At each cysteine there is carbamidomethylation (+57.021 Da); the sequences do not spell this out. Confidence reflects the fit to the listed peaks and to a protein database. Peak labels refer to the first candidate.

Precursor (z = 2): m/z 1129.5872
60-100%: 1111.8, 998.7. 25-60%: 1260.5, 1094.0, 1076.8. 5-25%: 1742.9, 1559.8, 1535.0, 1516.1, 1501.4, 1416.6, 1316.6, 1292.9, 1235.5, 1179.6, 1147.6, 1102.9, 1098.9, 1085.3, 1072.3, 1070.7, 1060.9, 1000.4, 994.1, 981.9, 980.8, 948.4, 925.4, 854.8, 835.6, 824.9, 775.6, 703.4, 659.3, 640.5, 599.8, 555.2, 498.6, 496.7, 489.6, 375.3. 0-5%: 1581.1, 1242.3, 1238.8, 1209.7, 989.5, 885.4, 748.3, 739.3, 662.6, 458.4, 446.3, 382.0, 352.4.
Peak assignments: nothing assigned
Best match: unknown
Measured neutral mass: 2257.160 Da

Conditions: Sampled organism(s): Homo sapiens. Conditions of this sample: strain: MCF-7; material: cells; extract: immunoprecipitate, in-gel trypsin digest. The proteins were cleaved with trypsin. Expect fragment mass errors of up to 0.5 m/z.